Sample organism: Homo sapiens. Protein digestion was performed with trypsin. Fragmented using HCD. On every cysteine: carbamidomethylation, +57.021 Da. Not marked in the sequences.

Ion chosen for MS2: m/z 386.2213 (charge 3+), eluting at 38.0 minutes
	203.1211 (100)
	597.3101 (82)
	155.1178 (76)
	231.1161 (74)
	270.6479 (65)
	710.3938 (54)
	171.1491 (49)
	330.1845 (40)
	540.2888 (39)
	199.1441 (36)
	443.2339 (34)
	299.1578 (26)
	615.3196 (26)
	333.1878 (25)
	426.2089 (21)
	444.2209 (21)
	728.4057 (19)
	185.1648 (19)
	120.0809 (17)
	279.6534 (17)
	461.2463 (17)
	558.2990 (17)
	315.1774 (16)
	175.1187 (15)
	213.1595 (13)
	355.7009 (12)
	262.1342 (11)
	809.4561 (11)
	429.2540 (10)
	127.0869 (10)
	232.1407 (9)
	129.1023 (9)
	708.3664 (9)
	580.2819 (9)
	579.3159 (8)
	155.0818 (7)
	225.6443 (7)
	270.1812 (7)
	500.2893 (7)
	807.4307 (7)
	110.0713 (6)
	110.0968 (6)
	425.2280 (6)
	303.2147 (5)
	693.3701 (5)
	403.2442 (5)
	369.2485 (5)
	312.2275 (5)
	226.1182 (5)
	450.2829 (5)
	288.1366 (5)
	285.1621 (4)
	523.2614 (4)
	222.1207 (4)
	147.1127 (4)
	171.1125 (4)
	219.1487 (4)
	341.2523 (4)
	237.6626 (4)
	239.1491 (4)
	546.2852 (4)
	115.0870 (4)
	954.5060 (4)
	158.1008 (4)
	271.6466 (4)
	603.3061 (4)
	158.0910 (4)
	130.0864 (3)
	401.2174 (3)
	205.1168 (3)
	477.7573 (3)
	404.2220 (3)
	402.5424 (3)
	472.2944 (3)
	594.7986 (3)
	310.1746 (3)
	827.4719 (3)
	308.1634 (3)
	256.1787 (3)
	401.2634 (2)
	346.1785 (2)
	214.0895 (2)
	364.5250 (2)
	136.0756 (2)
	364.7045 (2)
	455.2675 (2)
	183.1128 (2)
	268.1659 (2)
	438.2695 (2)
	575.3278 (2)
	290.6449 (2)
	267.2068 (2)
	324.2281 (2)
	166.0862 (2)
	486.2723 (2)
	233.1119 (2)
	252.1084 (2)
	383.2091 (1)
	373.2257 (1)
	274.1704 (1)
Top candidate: VMVVLGPQTGR
Match confidence: 0.99
Chemical formula: C50H89N15O14S
Matched intensity: 73%
Bonds covered: 9 of 10
Protein match: G-patch domain and KOW motifs-containing protein (GPKOW, Q92917)
Precursor neutral mass: 1155.642 Da
Peak identities:
mz,ion
127.0869,internal GP-28
155.0818,internal GP
158.0910,y1-17
171.1125,internal LG
171.1491,internal VV-28
175.1187,y1
185.1648,internal VL-28
199.1441,internal VV
203.1211,a2
213.1595,internal VL
222.1207,y4-18(2+)
226.1182,internal PQ
231.1161,b2
232.1407,y2
268.1659,internal LGP
270.1812,internal VLG
270.6479,y5-18(2+)
279.6534,y5(2+)
299.1578,y6-18(2+)
308.1634,y6(2+)
312.2275,internal VVL
315.1774,y3-18
330.1845,b3
333.1878,y3
355.7009,y7-18(2+)
364.7045,y7(2+)
369.2485,internal VVLG
429.2540,b4
443.2339,y4-18
444.2209,y4-17
461.2463,y4
540.2888,y5-18
558.2990,y5
597.3101,y6-18
615.3196,y6
710.3938,y7-18
728.4057,y7
809.4561,y8-18
827.4719,y8